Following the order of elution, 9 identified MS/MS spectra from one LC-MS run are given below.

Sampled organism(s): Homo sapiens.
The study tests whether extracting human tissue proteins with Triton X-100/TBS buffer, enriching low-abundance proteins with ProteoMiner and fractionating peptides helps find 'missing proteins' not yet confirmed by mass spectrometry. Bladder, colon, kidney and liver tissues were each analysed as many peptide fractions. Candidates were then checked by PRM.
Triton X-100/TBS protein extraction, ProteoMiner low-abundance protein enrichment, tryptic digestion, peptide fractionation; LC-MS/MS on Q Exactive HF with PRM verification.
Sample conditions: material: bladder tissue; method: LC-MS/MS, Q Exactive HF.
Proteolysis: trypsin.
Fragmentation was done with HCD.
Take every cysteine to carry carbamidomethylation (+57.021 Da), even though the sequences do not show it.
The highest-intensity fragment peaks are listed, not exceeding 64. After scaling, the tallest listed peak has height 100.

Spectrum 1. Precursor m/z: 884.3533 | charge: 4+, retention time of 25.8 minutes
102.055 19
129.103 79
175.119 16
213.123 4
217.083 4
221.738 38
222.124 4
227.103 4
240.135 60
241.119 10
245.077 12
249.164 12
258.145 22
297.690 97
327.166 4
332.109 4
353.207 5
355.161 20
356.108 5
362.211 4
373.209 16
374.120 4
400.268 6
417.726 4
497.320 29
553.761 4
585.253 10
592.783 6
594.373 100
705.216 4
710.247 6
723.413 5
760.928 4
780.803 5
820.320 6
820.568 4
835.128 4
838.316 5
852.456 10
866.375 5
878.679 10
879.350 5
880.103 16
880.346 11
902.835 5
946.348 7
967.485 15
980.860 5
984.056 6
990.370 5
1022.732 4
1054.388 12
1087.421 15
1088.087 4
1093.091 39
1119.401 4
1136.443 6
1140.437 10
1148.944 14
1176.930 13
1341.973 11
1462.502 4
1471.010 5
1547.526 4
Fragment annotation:
- 175.12: y1
- 400.27: y3
- 497.32: y4
- 249.16: y4(2+)
- 594.37: y5
- 297.69: y5(2+)
- 723.41: y6
- 362.21: y6(2+)
- 852.46: y7
- 967.49: y8
- 984.06: y25(3+)
- 1093.09: y28(3+)
- 258.15: b2
- 585.25: b5
- 780.80: b13(2+)
- 838.32: b14(2+)
- 902.84: b15(2+)
- 946.35: b16(2+)
- 1054.39: b18(2+)
- 1341.97: b23(2+)
- 1471.01: b25(2+)
- 353.21: y6-18(2+)
- 417.73: y7-18(2+)
- 240.14: b2-18
- 241.12: b2-17
- 227.10: b4-17(2+)
- 980.86: b17-18(2+)
- 1462.50: b25-17(2+)
- 880.10: parent-17(4+)
- 217.08: int ES
- 245.08: int DE
- 332.11: int DES
- 356.11: int EDE-18
- 374.12: int EDE
- 102.06: E immonium
- 880.35: parent-17(4+) 13C
Peptide call: KEPDDSRDEDEDEDESSEEDSEDEEPPPKR
Confidence in the match: strong
Modifications: none
Source protein: Heterochromatin protein 1-binding protein 3 (HP1BP3, Q5SSJ5)
Measured neutral mass: 3533.384 Da

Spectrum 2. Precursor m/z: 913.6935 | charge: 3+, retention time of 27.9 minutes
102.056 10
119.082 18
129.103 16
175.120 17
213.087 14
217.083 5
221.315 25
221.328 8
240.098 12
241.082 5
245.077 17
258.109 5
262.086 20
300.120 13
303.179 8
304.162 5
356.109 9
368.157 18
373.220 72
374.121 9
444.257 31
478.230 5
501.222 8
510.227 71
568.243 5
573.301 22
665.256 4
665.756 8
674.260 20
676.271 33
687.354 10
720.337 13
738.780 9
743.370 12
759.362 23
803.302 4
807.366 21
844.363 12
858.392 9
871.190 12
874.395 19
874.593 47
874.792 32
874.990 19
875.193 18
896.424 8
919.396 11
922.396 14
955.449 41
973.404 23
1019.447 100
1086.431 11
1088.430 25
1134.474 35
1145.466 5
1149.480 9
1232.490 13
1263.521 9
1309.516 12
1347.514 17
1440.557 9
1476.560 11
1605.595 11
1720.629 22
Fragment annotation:
- 175.12: y1
- 373.22: y3
- 444.26: y4
- 573.30: y5
- 720.34: y6
- 807.37: y7
- 922.40: y8
- 1019.45: y9
- 510.23: y9(2+)
- 1134.47: y10
- 1263.52: y11
- 262.09: b2
- 676.27: b5
- 844.36: b7
- 973.40: b8
- 1088.43: b9
- 1145.47: b10
- 1232.49: b11
- 1347.51: b12
- 674.26: b12(2+)
- 1476.56: b13
- 738.78: b13(2+)
- 1605.60: b14
- 803.30: b14(2+)
- 1720.63: b15
- 743.37: y7-64
- 858.39: y8-64
- 955.45: y9-64
- 478.23: y9-64(2+)
- 501.22: y9-18(2+)
- 665.26: b12-18(2+)
- 213.09: int DP
- 217.08: int ED-28
- 245.08: int ED
- 300.12: int PDS
- 356.11: int DEE-18
- 374.12: int DEE
- 102.06: E immonium
Peptide call: TCEERPAEDGSDEEDPDSM[+15.9949]EAPTR
Confidence in the match: very strong
Modifications: oxidation on M19
Source protein: WD repeat-containing protein 55 (WDR55, Q9H6Y2)
Measured neutral mass: 2738.059 Da
Another precursor seems to contribute: EQQMCETCPETEQR (2+), giving b2 258.11, y2 303.18, y6 759.36, y7 919.40, y9 1149.48, y10 1309.52, y11 1440.56

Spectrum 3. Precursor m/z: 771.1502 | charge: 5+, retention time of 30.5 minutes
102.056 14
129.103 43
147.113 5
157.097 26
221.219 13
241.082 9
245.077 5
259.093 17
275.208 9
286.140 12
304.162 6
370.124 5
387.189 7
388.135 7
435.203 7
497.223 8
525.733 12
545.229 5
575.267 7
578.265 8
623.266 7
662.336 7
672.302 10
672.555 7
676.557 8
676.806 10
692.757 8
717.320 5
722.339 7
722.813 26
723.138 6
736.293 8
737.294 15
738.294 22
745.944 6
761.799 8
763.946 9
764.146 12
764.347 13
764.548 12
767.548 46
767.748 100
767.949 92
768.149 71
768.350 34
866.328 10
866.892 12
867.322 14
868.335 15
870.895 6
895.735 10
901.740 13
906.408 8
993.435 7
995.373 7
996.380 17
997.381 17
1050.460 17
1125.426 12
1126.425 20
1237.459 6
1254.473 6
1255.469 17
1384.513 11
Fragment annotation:
- 147.11: y1
- 275.21: y2
- 662.34: y5
- 906.41: y7
- 993.44: y8
- 497.22: y8(2+)
- 1050.46: y9
- 525.73: y9(2+)
- 575.27: y10(2+)
- 866.89: y15(2+)
- 578.27: y15(3+)
- 722.34: y30(5+)
- 245.08: b2
- 901.74: b22(3+)
- 129.10: y1-18
- 387.19: y6-18(2+)
- 102.06: a1
- 767.55: parent-18(5+)
- 767.75: parent-17(5+)
- 370.12: int EEE-18
- 388.14: int EEE
- 767.95: parent-17(5+) 13C
- 768.15: parent-17(5+) 13C2
- 768.35: parent-17(5+) 13C3
Peptide call: EDKEEEKEKEEKESEDKPEIEDVGSDEEEEKK
Confidence in the match: strong
Modifications: none
Source protein: Heat shock protein HSP 90-alpha (HSP90AA1, P07900)
Measured neutral mass: 3850.715 Da

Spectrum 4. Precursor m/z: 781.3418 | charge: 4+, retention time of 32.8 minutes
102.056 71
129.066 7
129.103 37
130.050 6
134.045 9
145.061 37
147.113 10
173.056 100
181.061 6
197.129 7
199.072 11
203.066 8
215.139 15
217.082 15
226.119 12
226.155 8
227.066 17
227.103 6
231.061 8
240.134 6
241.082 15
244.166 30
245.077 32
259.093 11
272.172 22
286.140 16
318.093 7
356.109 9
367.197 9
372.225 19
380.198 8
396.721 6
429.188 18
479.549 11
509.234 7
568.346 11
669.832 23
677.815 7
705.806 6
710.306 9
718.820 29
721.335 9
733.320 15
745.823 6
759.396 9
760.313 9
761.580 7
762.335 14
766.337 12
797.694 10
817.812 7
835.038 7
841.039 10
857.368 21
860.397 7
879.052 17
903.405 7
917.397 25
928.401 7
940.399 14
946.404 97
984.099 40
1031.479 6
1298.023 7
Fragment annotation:
- 147.11: y1
- 244.17: y2
- 860.40: y7
- 745.82: y12(2+)
- 1031.48: y17(2+)
- 797.69: y20(3+)
- 879.05: y22(3+)
- 917.40: y23(3+)
- 946.40: y24(3+)
- 984.10: y25(3+)
- 173.06: b1
- 286.14: b2
- 129.10: y1-18
- 226.16: y2-18
- 145.06: a1
- 318.09: int SDD
- 102.06: E immonium
Peptide call: [+43.0058]-EISDDEAEEEKGEKEEEDKDDEEKPK
Confidence in the match: strong
Modifications: carbamylation on the N-terminus
Measured neutral mass: 3121.338 Da

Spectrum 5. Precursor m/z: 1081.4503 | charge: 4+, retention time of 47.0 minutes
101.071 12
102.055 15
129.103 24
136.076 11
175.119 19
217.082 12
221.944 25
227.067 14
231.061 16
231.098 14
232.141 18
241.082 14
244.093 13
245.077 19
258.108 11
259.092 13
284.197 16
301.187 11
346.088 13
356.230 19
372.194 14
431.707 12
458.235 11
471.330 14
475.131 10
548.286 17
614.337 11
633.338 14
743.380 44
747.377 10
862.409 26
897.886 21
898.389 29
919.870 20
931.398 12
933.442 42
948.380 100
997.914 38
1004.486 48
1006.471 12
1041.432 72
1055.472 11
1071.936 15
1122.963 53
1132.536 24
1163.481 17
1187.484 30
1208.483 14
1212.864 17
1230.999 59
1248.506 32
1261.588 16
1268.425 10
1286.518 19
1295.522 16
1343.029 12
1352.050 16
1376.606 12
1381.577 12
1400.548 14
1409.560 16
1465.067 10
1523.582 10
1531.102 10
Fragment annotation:
- 175.12: y1
- 232.14: y2
- 458.24: y4
- 614.34: y5
- 743.38: y6
- 372.19: y6(2+)
- 919.87: y15(2+)
- 948.38: y16(2+)
- 997.91: y17(2+)
- 1041.43: y18(2+)
- 1122.96: y19(2+)
- 1187.48: y20(2+)
- 1231.00: y21(2+)
- 1352.05: y23(2+)
- 1409.56: y24(2+)
- 1531.10: y26(2+)
- 356.23: b3
- 633.34: b5
- 747.38: b6
- 862.41: b7
- 431.71: b7(2+)
- 933.44: b8
- 1004.49: b9
- 1132.54: b10
- 1261.59: b11
- 1376.61: b12
- 931.40: b16(2+)
- 1286.52: y22-17(2+)
- 1400.55: y24-18(2+)
- 217.08: int SE
- 227.07: int ED-18
- 231.10: int EE-28
- 241.08: int EE-18
- 244.09: int DQ
- 245.08: int ED
- 258.11: int QE
- 259.09: int EE
- 101.07: Q immonium
- 102.06: E immonium
- 136.08: Y immonium
Peptide call: KQVNYNDAAQEDQDNQSEYSVGSEEEDEDFDERPEGR with an M+1 precursor
Confidence in the match: strong
Modifications: none
Source protein: Chromodomain-helicase-DNA-binding protein 3 (CHD3, Q12873)
Measured neutral mass: 4321.772 Da (M+1 peak)

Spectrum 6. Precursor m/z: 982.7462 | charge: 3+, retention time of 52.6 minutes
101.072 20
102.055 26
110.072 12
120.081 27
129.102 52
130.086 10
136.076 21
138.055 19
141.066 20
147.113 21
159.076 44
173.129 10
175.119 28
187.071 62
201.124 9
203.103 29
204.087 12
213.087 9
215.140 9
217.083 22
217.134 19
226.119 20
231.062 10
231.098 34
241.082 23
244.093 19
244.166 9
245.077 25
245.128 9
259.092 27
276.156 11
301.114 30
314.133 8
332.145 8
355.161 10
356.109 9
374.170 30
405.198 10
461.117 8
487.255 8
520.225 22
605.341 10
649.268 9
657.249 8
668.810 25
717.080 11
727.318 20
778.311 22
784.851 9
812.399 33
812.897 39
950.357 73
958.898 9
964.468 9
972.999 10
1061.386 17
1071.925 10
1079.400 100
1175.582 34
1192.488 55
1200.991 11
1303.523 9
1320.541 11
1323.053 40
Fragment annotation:
- 147.11: y1
- 276.16: y2
- 405.20: y3
- 203.10: y3(2+)
- 520.23: y4
- 649.27: y5
- 778.31: y6
- 950.36: y8
- 1079.40: y9
- 1192.49: y10
- 1320.54: y11
- 1200.99: y20(2+)
- 1323.05: y22(2+)
- 187.07: b2
- 301.11: b3
- 129.10: y1-18
- 130.09: y1-17
- 1061.39: y9-18
- 1303.52: y11-17
- 657.25: b6-17
- 159.08: a2
- 217.08: int DE-28
- 217.13: int PF-28
- 231.10: int EE-28
- 241.08: int EE-18
- 244.09: int EN
- 245.08: int DE
- 245.13: int PF
- 259.09: int EE
- 374.17: int PFE
- 487.26: int PFEI
- 101.07: Q immonium
- 102.06: E immonium
- 110.07: H immonium
- 120.08: F immonium
Peptide call: GENPFEIQDHSQDQQIEGDEEDEEK with an M+1 precursor
Confidence in the match: strong
Modifications: none
Source protein: DBIRD complex subunit ZNF326 (ZNF326, Q5BKZ1)
Measured neutral mass: 2945.217 Da (M+1 peak)

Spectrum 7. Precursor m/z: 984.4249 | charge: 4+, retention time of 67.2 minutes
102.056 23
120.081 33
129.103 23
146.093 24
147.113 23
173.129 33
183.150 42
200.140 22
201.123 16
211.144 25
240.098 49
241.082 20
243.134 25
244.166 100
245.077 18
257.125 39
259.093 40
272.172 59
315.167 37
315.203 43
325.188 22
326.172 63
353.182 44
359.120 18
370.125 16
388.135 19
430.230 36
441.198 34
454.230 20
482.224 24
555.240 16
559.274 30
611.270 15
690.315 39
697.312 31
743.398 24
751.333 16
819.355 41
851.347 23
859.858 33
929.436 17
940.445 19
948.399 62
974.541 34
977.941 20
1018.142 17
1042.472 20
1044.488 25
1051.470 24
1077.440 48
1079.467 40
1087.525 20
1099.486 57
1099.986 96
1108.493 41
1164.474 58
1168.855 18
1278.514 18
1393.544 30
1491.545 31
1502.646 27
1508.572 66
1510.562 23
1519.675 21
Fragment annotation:
- 147.11: y1
- 244.17: y2
- 315.20: y3
- 430.23: y4
- 559.27: y5
- 690.32: y6
- 819.36: y7
- 948.40: y8
- 1077.44: y9
- 1164.47: y10
- 1278.51: y11
- 1393.54: y12
- 1508.57: y13
- 859.86: y15(2+)
- 257.13: b2
- 1519.68: b12
- 929.44: b15(2+)
- 1051.47: b17(2+)
- 1108.49: b18(2+)
- 129.10: y1-18
- 1491.55: y13-17
- 851.35: y15-17(2+)
- 240.10: b2-17
- 353.18: b3-17
- 482.22: b4-17
- 611.27: b5-17
- 1502.65: b12-17
- 751.33: b12-18(2+)
- 977.94: b16-18(2+)
- 1042.47: b17-18(2+)
- 1099.49: b18-18(2+)
- 1099.99: b18-17(2+)
- 183.15: int PL-28
- 211.14: int PL
- 241.08: int EE-18
- 243.13: int LE
- 245.08: int DE
- 259.09: int EE
- 325.19: int NPL
- 326.17: int PLD
- 359.12: int DEN
- 370.13: int EEE-18
- 388.14: int EEE
- 441.20: int PLDD
- 454.23: int PQID
- 555.24: int PLDDN
- 697.31: int PQIDEN
- 102.06: E immonium
- 120.08: F immonium
Peptide call: QQLEEEEENFSRPQIDENPLDDNSEEEMEDAPK with an M+1 precursor
Confidence in the match: strong
Modifications: none
Source protein: DnaJ homolog subfamily C member 21 (DNAJC21, Q5F1R6)
Measured neutral mass: 3933.670 Da (M+1 peak)

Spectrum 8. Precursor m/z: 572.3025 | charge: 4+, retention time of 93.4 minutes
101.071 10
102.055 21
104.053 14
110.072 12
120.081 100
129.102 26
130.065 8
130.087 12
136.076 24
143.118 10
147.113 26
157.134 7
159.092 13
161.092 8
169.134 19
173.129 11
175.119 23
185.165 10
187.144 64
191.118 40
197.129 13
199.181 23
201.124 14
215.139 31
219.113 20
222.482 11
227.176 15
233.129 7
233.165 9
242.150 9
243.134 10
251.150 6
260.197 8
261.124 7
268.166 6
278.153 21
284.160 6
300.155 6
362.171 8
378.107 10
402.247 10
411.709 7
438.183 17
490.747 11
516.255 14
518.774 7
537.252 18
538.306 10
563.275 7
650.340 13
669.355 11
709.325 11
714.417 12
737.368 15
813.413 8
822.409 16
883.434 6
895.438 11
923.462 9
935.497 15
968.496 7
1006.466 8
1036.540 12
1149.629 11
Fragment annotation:
- 147.11: y1
- 278.15: y2
- 438.18: y3
- 537.25: y4
- 650.34: y5
- 737.37: y6
- 895.44: y8
- 215.14: b2
- 923.46: b9
- 1036.54: b10
- 518.77: b10(2+)
- 1149.63: b11
- 129.10: y1-18
- 130.09: y1-17
- 261.12: y2-17
- 1006.47: y9-18
- 197.13: b2-18
- 187.14: a2
- 300.16: int IEG
- 101.07: Q immonium
- 102.06: E immonium
- 104.05: M immonium
- 110.07: H immonium
Peptide call: TLLGSHGQELLIEGTSLVCMK
Confidence in the match: very strong
Modifications: only the fixed ones
Source protein: Lipopolysaccharide-responsive and beige-like anchor protein (LRBA, P50851)
Measured neutral mass: 2285.181 Da

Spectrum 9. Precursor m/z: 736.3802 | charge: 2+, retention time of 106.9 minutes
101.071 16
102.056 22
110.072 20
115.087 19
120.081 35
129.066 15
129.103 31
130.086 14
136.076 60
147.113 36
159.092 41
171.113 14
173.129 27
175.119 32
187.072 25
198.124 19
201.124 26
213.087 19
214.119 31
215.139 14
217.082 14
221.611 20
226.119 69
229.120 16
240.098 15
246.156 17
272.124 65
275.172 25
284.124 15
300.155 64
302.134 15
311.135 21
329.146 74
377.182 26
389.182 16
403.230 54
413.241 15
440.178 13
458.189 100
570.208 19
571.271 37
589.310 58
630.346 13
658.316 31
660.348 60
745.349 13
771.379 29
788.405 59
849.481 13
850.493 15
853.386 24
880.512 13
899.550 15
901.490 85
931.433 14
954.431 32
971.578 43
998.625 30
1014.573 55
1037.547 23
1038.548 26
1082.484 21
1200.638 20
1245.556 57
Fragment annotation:
- 147.11: y1
- 275.17: y3
- 403.23: y5
- 589.31: y6
- 660.35: y7
- 788.41: y8
- 901.49: y9
- 1014.57: y10
- 1200.64: y12
- 272.12: b2
- 329.15: b3
- 458.19: b4
- 571.27: b5
- 129.10: y1-18
- 130.09: y1-17
- 201.12: y2-17
- 771.38: y8-17
- 311.14: b3-18
- 440.18: b4-18
- 129.07: int GA
- 171.11: int LG
- 187.07: int GE
- 300.16: int LGE
- 413.24: int LGEL
- 101.07: Q immonium
- 102.06: E immonium
- 159.09: W immonium
Peptide call: [+43.0058]-DLGELLQAWGAGAK
Confidence in the match: very strong
Modifications: carbamylation on the N-terminus
Source protein: Coiled-coil domain-containing protein 22 (CCDC22, O60826)
Measured neutral mass: 1470.746 Da